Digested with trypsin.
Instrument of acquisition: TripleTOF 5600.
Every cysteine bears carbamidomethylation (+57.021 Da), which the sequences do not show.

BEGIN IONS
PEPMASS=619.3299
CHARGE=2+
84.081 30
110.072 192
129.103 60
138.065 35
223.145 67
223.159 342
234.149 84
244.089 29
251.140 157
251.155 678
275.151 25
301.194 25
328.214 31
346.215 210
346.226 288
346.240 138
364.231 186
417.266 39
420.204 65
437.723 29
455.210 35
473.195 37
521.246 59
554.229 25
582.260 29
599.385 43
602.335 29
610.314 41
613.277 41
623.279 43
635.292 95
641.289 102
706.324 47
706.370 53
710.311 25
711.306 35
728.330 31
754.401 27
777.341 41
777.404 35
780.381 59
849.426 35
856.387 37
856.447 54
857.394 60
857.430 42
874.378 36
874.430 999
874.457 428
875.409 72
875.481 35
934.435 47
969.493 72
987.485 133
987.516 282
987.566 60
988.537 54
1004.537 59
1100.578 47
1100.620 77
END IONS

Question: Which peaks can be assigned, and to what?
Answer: 234.149 = y2+ +SK, 420.204 = y4+ +GE, 521.246 = y5+ +T, 635.292 = y6+ +N, 706.324 = y7+ +A, 874.430 = y9+ +PA, 437.723 = y9++, 987.516 = y10+ +I, 1100.578 = y11+ +L, 251.155 = b2+ +HL, 364.231 = b3+ +I, 875.481 = b9+, 129.103 = y1-H2O+, 857.394 = y9-NH3+, 969.493 = y10-H2O+, 346.226 = b3-H2O+, 987.485 = b10-NH3+, 223.159 = a2+, 610.314 = prec-H2O++, 84.081 = imm K-NH3, 110.072 = imm H

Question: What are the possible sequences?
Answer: HLIPAANTGESK (99%)

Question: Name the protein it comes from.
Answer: 14-3-3 protein epsilon (YWHAE, P62258), residues 107 to 118.